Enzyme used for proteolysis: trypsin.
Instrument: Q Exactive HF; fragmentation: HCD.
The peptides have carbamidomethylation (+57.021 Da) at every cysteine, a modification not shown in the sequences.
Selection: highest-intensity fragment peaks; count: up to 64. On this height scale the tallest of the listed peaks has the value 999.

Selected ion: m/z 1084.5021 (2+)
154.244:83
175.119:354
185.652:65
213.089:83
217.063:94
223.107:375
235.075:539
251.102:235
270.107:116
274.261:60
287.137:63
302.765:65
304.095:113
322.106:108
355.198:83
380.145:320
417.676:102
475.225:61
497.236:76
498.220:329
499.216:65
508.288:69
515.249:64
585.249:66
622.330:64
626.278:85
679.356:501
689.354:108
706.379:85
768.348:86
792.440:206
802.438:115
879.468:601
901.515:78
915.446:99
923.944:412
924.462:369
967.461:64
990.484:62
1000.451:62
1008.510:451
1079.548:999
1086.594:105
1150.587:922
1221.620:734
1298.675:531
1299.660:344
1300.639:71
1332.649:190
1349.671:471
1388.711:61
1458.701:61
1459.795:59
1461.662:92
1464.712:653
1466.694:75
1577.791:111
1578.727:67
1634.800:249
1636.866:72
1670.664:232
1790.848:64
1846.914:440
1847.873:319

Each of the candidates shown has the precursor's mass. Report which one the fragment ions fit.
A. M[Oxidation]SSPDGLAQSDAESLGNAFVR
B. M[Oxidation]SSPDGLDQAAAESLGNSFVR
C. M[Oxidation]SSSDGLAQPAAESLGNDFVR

(B)

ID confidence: 0.99
Explained peaks: 1079.548: y10; 1150.587: y11; 1221.620: y12; 1464.712: y14; 879.468: y8; 235.075: b2; 679.356: y6; 1349.671: y13; 1008.510: y9; 923.944: y18++; 175.119: y1; 498.220: internal-PDGLD; 1634.800: y16; 792.440: y7; 1332.649: y13-NH3; 270.107: internal-PDG; 304.095: b3-H2O; 1577.791: y15; 322.106: b3; 217.063: b2-H2O; 626.278: internal-PDGLDQ; 213.089: internal-PD; 508.288: y4; 622.330: y5; 967.461: y19++